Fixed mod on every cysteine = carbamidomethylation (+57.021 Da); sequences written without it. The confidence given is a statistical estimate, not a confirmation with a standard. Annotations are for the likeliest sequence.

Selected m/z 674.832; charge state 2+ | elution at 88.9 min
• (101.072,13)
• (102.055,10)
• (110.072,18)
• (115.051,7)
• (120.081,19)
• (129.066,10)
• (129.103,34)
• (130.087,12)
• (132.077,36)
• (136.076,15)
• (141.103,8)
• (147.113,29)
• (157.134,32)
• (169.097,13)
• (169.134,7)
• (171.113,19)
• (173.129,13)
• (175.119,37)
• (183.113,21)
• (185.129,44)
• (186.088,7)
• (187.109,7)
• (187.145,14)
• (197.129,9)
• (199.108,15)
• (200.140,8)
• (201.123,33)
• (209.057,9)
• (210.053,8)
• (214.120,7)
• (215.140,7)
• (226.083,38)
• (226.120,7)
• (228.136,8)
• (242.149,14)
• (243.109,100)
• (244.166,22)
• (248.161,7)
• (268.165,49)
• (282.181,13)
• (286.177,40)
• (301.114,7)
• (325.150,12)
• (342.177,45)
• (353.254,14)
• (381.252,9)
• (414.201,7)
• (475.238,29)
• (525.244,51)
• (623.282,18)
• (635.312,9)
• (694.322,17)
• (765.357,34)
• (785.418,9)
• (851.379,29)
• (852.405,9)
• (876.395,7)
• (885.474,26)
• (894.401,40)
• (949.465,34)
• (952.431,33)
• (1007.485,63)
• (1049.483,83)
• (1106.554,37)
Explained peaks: no ion series assigned
Proposed sequence: not identified
Observed mass: 1347.649 Da

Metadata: The study's record names Caenorhabditis elegans and Homo sapiens. The peptides come from proteins digested with trypsin. The spectra come from Q Exactive HF, and fragmentation was by HCD.